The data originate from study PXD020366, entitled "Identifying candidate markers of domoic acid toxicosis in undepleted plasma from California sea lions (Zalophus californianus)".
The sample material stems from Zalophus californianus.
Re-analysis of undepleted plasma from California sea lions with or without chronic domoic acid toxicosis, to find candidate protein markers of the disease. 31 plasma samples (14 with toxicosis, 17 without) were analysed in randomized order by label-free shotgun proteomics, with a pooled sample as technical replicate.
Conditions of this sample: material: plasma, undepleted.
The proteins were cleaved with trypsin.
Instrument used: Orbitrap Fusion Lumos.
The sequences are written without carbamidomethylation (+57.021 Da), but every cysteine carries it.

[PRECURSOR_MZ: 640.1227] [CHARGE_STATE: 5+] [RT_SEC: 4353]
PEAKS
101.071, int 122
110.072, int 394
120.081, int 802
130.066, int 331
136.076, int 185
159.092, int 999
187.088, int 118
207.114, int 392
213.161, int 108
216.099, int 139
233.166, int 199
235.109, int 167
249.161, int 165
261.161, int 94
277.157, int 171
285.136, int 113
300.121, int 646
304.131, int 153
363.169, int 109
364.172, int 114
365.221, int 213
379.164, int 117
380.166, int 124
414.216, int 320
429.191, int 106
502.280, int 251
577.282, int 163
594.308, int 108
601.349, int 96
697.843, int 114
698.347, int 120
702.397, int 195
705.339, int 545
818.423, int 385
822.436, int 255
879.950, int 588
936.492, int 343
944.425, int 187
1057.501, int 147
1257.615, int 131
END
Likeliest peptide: IYHYQIWSSFLDSLRPEMDITVHFAK [90%]
Calculated monoisotopic mass: 3195.5852 Da; Mass error: -2.5 ppm; Source protein: Acrosin (CFI, A0A6J2DFX3); Position in protein: 440-465; Species: Zalophus californianus; Observed mass: 3195.577 Da; Order not fixed by the main ion series: I1-Y2, W7-F10, S13-I20, F24-K26
Peak identities: 365.22 = y3, 502.28 = y4, 601.35 = y5, 702.40 = y6, 822.44 = y14++, 879.95 = y15++, 936.49 = y16++, 277.16 = b2, 414.22 = b3, 577.28 = b4, 705.34 = b5, 818.42 = b6, 249.16 = a2, 207.11 = internal-SF-CO, 233.17 = internal-FL-CO, 235.11 = internal-SF, 261.16 = internal-FL, 285.14 = internal-HF, 429.19 = internal-HYQ, 101.07 = Imm-Q, 110.07 = Imm-H, 120.08 = Imm-F, 136.08 = Imm-Y, 159.09 = Imm-W